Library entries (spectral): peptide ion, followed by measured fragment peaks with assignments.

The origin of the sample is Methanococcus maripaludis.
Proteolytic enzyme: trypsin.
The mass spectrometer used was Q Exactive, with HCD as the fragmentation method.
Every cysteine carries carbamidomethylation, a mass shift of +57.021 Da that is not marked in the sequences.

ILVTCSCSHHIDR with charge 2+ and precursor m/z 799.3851
110.072 | 61 immonium H;
127.087 | 155;
129.103 | 110;
156.077 | 115;
173.129 | 93 internal-VT-CO;
175.120 | 540 y1;
185.165 | 60;
199.181 | 679 a2;
201.124 | 147 internal-VT;
216.642 | 128;
216.671 | 65;
227.163 | 72;
227.176 | 999 b2;
290.147 | 153 y2;
314.208 | 84 internal-LVT;
326.244 | 97 b3;
403.232 | 216 y3;
540.291 | 327 y4;
543.248 | 67;
586.243 | 199 y9²⁺;
636.766 | 702 y10²⁺;
677.294 | 109 y11-H2O²⁺;
677.349 | 133 y5;
686.301 | 561 y11²⁺;
720.402 | 66;
720.841 | 68;
742.843 | 251 y12²⁺;
764.384 | 228 y6;
790.375 | 77 prec-H2O²⁺;
924.411 | 204 y7;
1011.445 | 387 y8;
1098.409 | 90;
1167.550 | 73 a10;
1171.478 | 414 y9;
1195.533 | 123 b10;
1197.476 | 77;
1254.516 | 58 y10-H2O;
1272.524 | 871 y10;
1371.593 | 506 y11;
1423.643 | 92 b12
Certainty: 99%

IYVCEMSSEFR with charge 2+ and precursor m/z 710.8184
110.072 | 98;
117.103 | 53;
120.081 | 86 immonium F;
127.087 | 140;
129.103 | 53;
133.044 | 64 immonium C(cam);
136.076 | 698 immonium Y;
175.120 | 261 y1;
201.124 | 107;
229.119 | 68;
235.145 | 141 internal-YV-CO;
249.161 | 999 a2;
260.107 | 112 internal-VC;
263.140 | 50 internal-YV;
277.156 | 775 b2;
288.204 | 194;
290.081 | 119 internal-CE;
322.188 | 225 y2;
343.162 | 99;
376.224 | 73 b3;
389.149 | 63 internal-VCE;
421.122 | 49 internal-CEM;
514.204 | 50 y8-H2O²⁺;
523.209 | 73 y8²⁺;
538.263 | 104 y4;
618.359 | 54;
625.296 | 276 y5;
667.391 | 71;
756.336 | 373 y6;
775.406 | 64;
845.485 | 49;
869.523 | 52;
871.465 | 47;
885.379 | 428 y7;
888.493 | 47;
936.493 | 87;
979.497 | 103;
1045.410 | 983 y8;
1144.479 | 758 y9;
1307.545 | 107 y10
Certainty: 99%

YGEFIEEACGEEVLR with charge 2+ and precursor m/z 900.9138
127.087 | 233;
129.103 | 118;
136.076 | 403 immonium Y;
160.079 | 116;
173.129 | 128;
175.119 | 444 y1;
187.072 | 144 internal-GE;
201.124 | 259;
213.160 | 124 internal-VL;
221.093 | 241 b2;
277.119 | 104 internal-EF;
300.156 | 110;
314.208 | 145;
334.140 | 191 internal-GEF;
350.135 | 447 b3;
471.269 | 999;
497.204 | 205 b4;
570.338 | 267;
582.296 | 100;
663.845 | 139;
685.351 | 191 y6-NH3;
699.379 | 146;
702.381 | 182 y6;
800.428 | 460;
862.412 | 367 y7;
878.428 | 113;
933.447 | 450 y8;
974.441 | 102;
1014.525 | 430;
1062.490 | 479 y9;
1142.619 | 98;
1168.604 | 107;
1173.526 | 105 y10-H2O;
1191.533 | 871 y10;
1271.616 | 183;
1304.617 | 411 y11;
1344.680 | 143;
1370.677 | 106;
1387.692 | 120;
1451.680 | 133 y12
Certainty: 99%

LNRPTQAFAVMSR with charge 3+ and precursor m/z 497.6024
110.072 | 168;
120.081 | 999 immonium F;
127.087 | 157;
129.103 | 80;
136.076 | 127;
143.118 | 126 internal-AV-CO;
156.077 | 232;
158.093 | 90 y1-NH3;
171.113 | 102 internal-AV;
175.119 | 465 y1;
181.097 | 207;
191.118 | 132 internal-AF-CO;
199.181 | 75;
216.650 | 84;
219.113 | 111 internal-AF;
227.115 | 86;
245.125 | 98 y2-NH3;
262.152 | 116 y2;
271.140 | 101;
291.180 | 84;
300.185 | 81;
318.181 | 188 internal-FAV;
329.193 | 76;
376.165 | 86 y3-NH3;
384.235 | 81 b3;
391.220 | 120 b7²⁺;
393.192 | 399 y3;
437.216 | 94;
492.261 | 577 y4;
550.302 | 85;
563.299 | 867 y5;
564.291 | 107;
582.340 | 81 b5;
632.335 | 76 y11²⁺;
680.847 | 115 y12-NH3²⁺;
689.358 | 187 y12²⁺;
710.362 | 367 y6;
753.439 | 254 a7;
781.432 | 427 b7;
999.536 | 75 b9
Certainty: 99%

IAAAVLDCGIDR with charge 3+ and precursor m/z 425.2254
88.040 | 122 immonium D;
115.087 | 64 internal-AA-CO;
120.081 | 122;
123.081 | 60;
133.043 | 180 immonium C(cam);
133.061 | 111;
136.076 | 67;
143.082 | 87 internal-AA;
143.118 | 100;
157.134 | 106 a2;
175.119 | 387 y1;
185.129 | 164 b2;
197.129 | 50;
211.120 | 52;
212.123 | 53;
214.119 | 135 internal-AAA;
216.632 | 53;
225.099 | 49;
228.146 | 81;
229.119 | 70 internal-LD;
242.150 | 74 internal-AAV;
256.166 | 200 b3;
273.120 | 69 y2-NH3;
285.192 | 108;
290.146 | 233 y2;
294.120 | 72;
299.208 | 73 a4;
310.645 | 52 y5²⁺;
313.188 | 248 internal-AAAV;
327.203 | 218 b4;
355.234 | 90 internal-AAVL;
381.251 | 69;
397.276 | 999;
403.231 | 118 y3;
460.252 | 521 y4;
603.257 | 49 y5-NH3;
620.283 | 342 y5;
717.299 | 60 y6-H2O;
735.310 | 235 y6;
848.396 | 75 y7
Certainty: 99%

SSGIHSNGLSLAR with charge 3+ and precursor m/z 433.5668
101.072 | 215;
102.056 | 258;
110.072 | 769 immonium H;
115.087 | 175;
120.081 | 213;
127.051 | 123;
127.087 | 144;
129.066 | 262;
129.103 | 86;
136.076 | 83;
143.118 | 105;
147.077 | 424 a2;
158.093 | 102 y1-NH3;
173.093 | 89;
173.129 | 148;
175.072 | 193 b2;
175.119 | 469 y1;
183.113 | 100;
195.077 | 123;
225.098 | 92 internal-HS;
229.130 | 118 y2-NH3;
237.124 | 180;
246.157 | 258 y2;
290.162 | 85;
308.172 | 108 internal-GIH;
319.173 | 145;
359.241 | 207 y3;
395.204 | 102 internal-SGIH;
404.703 | 91;
413.215 | 93;
446.273 | 999 y4;
468.755 | 214 y9-H2O²⁺;
477.760 | 353 y9²⁺;
562.813 | 82 y11²⁺;
606.329 | 103 y12²⁺;
616.379 | 144 y6;
730.422 | 164 y7;
740.334 | 225 b8;
817.454 | 534 y8;
954.513 | 96 y9
Certainty: 99%